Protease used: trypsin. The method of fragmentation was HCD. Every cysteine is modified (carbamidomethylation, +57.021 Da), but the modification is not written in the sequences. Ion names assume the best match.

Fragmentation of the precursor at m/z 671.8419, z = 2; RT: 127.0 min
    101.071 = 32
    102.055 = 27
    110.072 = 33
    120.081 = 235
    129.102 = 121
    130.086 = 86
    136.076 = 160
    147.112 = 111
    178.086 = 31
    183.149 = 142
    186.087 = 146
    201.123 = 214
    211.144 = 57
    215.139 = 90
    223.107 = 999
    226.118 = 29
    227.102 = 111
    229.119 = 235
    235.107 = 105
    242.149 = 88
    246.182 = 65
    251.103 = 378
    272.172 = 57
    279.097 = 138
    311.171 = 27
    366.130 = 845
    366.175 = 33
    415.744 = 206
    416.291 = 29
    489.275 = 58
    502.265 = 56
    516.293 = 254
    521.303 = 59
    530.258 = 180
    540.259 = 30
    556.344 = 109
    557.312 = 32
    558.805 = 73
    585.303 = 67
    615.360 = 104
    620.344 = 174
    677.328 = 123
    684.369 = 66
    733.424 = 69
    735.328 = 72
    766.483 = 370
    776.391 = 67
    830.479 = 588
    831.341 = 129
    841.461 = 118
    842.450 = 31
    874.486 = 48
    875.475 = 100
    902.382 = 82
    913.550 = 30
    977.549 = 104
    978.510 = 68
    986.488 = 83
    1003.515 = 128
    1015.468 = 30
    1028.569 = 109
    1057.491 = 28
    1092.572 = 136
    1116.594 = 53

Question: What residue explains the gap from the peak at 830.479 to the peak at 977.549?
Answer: The gap is 147.070, which matches phenylalanine (F), residue mass 147.068.

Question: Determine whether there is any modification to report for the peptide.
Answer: Yes, the peptide has oxidation on M8.

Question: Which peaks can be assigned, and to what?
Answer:
147.112	y_1+ +K
246.182	y_2+ +V
416.291	y_4+ +GI
620.344	y_6+ +GM(ox)
733.424	y_7+ +I
830.479	y_8+ +P
415.744	y_8++
977.549	y_9+ +F
489.275	y_9++
1092.572	y_10+ +D
251.103	b_2+ +SY
366.130	b_3+ +D
129.102	y_1-H2O+
130.086	y_1-NH3+
556.344	y_6-CH4SO+
766.483	y_8-CH4SO+
913.550	y_9-CH4SO+
223.107	a_2+
183.149	int. PI-CO
211.144	int. PI
279.097	int. YD
585.303	int. PIGM(ox)GI
120.081	Imm-F
136.076	Imm-Y

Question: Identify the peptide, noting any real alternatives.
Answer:
#1 SYDFPIGM(ox)GIVK (99%)

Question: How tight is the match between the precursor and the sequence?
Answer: The theoretical m/z is 671.8392, which gives an error of +4.0 ppm.

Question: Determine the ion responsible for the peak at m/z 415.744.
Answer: The ion observed at m/z 415.744 is y_8++. It represents the last 8 residues (PIGMGIVK), charge 2+.

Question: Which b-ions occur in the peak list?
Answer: b2 and b3.